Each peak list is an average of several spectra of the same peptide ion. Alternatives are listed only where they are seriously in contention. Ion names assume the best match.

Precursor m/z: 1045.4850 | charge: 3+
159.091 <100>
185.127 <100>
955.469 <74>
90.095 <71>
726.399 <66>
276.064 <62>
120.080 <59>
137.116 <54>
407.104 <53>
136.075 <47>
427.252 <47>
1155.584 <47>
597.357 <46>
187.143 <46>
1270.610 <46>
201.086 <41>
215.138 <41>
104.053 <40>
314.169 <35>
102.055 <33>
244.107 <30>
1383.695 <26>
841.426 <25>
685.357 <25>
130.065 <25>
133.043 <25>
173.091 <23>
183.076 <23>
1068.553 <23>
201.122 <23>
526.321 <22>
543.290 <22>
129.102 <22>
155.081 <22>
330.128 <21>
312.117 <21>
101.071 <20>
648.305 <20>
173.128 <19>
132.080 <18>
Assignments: {"159.09": "imm(W)", "201.09": "b2", "104.05": "imm(M)", "314.17": "y5-NH3^2", "102.06": "a1", "133.04": "imm(C(cam))", "173.09": "a2", "183.08": "b2-H2O", "330.13": "b3", "312.12": "b3-H2O"}
Top candidate: EAEAK[Carbamidomethyl]ELAGWM[Carbamidomethyl]C[Carbamidomethyl]DVLDSINDEAVIER[Carbamidomethyl]
Probability correct: 0.15
Alternatives: EAEAKELAGWM[Carbamidomethyl]C[Carbamidomethyl]DVLDSINDE[Carbamidomethyl]AVIER[Carbamidomethyl] 0.05; EAEAKELAGWM[Carbamidomethyl]C[Carbamidomethyl]DVLDSINDEAVIE[Carbamidomethyl]R[Carbamidomethyl] 0.05; EAEAKELAGWM[Carbamidomethyl]C[Carbamidomethyl]DVLDSIND[Carbamidomethyl]EAVIER[Carbamidomethyl] 0.05; another sequence or form 0.70
Too few site-determining ions to place the modification firmly.

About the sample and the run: The sample derives from Escherichia coli. Fragmentation | HCD.